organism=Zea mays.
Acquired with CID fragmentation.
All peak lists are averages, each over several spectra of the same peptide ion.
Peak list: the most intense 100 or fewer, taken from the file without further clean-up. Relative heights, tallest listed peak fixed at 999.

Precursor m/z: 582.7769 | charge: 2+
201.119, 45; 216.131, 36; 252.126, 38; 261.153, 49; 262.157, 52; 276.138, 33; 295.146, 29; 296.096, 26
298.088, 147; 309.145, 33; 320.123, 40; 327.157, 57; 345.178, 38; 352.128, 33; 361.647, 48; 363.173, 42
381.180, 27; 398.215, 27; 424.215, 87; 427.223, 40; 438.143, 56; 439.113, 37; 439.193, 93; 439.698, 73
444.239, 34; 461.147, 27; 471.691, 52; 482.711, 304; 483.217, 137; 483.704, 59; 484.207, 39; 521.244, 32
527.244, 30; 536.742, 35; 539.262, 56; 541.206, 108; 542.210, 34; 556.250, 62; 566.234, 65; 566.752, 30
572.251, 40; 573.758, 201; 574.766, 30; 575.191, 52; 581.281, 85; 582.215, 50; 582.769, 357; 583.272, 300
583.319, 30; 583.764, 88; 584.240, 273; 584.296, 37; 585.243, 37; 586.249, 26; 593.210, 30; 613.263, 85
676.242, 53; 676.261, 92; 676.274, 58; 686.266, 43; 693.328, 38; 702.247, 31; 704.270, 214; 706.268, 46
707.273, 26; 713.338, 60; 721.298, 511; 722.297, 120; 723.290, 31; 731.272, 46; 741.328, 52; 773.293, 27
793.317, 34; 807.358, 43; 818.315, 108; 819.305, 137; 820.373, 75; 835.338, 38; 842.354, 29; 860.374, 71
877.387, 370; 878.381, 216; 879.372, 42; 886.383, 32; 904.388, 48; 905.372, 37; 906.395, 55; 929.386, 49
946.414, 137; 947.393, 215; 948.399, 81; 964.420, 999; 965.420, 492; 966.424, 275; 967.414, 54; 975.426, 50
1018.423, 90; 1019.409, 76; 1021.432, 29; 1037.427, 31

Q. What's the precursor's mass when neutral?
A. Using (m/z − 1.00728) × 2, the mass is 1163.539 Da.

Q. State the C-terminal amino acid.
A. K = lysine.

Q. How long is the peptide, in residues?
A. Residues: 10.

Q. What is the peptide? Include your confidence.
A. {"SISGVHC(cam)YNK": "confident, 99%"}

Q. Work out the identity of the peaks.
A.
* 201.12 = b2
* 261.15 = y2
* 327.16 = b4-H2O
* 345.18 = b4
* 381.18 = internal-SGVH
* 424.22 = y3
* 438.14 = internal-C(cam)YN
* 439.19 = y7 2+
* 439.70 = y7 2+ isotope
* 444.24 = b5
* 461.15 = internal-HC(cam)Y
* 482.71 = y8 2+
* 483.22 = y8 2+ isotope
* 539.26 = y9 2+
* 566.23 = y4-H2O
* 573.76 = precursor-H2O 2+
* 575.19 = internal-HC(cam)YN
* 582.77 = precursor 2+
* 583.27 = precursor 2+ isotope
* 583.76 = precursor 2+ 2nd isotope
* 704.27 = y5-NH3
* 713.34 = a7
* 721.30 = y5
* 722.30 = y5 isotope
* 723.29 = y5 2nd isotope
* 741.33 = b7
* 820.37 = y6
* 860.37 = y7-NH3
* 877.39 = y7
* 878.38 = y7 isotope
* 879.37 = y7 2nd isotope
* 886.38 = b8-H2O
* 904.39 = b8
* 946.41 = y8-H2O
* 947.39 = y8-NH3
* 948.40 = y8-NH3 isotope
* 964.42 = y8
* 965.42 = y8 isotope
* 966.42 = y8 2nd isotope
* 967.41 = y8 3rd isotope
* 1018.42 = b9

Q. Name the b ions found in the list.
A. b2, b4, b5, b7, b8 and b9.

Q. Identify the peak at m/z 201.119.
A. The signal at m/z 201.119 is annotated b2: the first 2 residues (SI), charge 1+.

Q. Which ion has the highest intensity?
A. m/z 964.420, ion y8, the last 8 residues (SGVHCYNK), charge 1+.

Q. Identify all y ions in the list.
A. y2, y3, y5, y6, y7, y8 and y9.